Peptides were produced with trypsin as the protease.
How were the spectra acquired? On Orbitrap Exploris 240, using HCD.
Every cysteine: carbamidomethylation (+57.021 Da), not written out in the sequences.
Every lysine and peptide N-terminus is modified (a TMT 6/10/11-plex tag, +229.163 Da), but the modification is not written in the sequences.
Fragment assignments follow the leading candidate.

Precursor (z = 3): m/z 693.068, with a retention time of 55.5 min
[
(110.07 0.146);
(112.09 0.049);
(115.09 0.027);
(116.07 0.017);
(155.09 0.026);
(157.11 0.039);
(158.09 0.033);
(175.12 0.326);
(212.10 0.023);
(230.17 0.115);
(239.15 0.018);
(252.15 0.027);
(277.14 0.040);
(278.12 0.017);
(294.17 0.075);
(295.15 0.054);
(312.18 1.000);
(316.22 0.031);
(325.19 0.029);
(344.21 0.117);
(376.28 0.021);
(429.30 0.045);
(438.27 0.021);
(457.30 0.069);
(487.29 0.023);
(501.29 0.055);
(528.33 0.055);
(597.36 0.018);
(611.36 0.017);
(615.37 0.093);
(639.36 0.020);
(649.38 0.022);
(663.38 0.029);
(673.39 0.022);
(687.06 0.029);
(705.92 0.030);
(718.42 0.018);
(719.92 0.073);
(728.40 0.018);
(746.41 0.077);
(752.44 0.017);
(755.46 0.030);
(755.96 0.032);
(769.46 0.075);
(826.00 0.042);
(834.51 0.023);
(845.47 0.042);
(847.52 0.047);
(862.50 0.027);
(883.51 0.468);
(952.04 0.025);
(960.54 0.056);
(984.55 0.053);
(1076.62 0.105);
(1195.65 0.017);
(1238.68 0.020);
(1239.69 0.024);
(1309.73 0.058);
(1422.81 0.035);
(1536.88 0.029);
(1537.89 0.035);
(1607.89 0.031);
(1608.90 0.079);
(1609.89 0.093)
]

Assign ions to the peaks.
  110.07 imm(H)
  112.09 imm(R-17)
  157.11 y1-18
  158.09 y1-17
  175.12 y1
  212.10 int(PGG)
  230.17 intact tag
  294.17 y2-18
  295.15 y2-17
  312.18 y2
  316.22 a1
  325.19 int(PGGL)
  344.21 b1
  429.30 a2
  438.27 int(PGGLL)
  457.30 b2
  501.29 b7(2+)
  528.33 b3
  597.36 b4-18
  615.37 b4
  639.36 y5
  663.38 b11(2+)
  687.06 prec-18(3+)
  719.92 b12(2+)
  728.40 b5-18
  746.41 b5
  752.44 y6
  769.46 b13(2+)
  826.00 b14(2+)
  845.47 b6
  883.51 b15(2+)
  952.04 b16(2+)
  984.55 b7-17
  1076.62 y10
  1195.65 b10-17

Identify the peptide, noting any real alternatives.
- NIASMVRPGGLLVIDHR | 99%

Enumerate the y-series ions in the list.
y1, y2, y5, y6 and y10.

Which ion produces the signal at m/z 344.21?
m/z 344.21 is labelled b1, which refers to the first residue (N), charge 1+.